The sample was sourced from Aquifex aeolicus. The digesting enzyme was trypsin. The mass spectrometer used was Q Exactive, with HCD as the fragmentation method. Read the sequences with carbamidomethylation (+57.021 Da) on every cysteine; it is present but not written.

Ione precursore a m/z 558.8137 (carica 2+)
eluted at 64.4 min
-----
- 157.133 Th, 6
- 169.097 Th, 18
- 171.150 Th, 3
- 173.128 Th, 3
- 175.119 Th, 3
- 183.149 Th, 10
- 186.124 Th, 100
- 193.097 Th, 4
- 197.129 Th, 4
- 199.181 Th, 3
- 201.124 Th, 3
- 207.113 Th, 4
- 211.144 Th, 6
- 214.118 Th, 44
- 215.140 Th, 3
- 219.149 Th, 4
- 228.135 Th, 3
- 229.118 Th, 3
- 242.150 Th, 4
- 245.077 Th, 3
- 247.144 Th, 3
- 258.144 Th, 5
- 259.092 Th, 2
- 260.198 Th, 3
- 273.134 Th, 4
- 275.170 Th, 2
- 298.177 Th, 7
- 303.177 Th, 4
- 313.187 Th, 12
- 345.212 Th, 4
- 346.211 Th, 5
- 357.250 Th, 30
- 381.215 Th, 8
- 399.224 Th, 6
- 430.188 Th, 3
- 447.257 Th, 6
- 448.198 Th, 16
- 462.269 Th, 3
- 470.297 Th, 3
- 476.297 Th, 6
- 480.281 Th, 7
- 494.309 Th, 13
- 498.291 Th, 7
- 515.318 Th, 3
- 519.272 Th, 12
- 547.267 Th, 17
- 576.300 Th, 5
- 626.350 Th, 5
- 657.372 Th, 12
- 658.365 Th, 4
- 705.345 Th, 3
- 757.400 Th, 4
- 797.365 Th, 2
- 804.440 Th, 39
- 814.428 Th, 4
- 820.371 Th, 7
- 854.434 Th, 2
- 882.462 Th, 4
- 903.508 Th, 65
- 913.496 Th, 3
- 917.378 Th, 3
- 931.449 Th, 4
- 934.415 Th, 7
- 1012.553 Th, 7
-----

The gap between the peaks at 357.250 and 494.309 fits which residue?
Observed 137.059, residue mass 137.059, matched to histidine (H).

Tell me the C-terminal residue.
It is lysine (K).

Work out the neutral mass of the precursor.
Computed: 1115.613 Da. Method: (m/z − 1.00728) × 2.

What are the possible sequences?
NVVFYHPIK
Confidence: firm
Runners-up: none

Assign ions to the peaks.
a2 = 186.12, y7 = 903.51, b2 = 214.12, y6 = 804.44, y3 = 357.25, int. VFYH = 547.27, int. FYH = 448.20, y4 = 494.31, y5 = 657.37, b3 = 313.19, int. PI-CO = 183.15, int. PI = 211.14, y4-H2O = 476.30, int. VVF = 346.21, int. VF-CO = 219.15, y2 = 260.20, int. VF = 247.14

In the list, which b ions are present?
b2 and b3.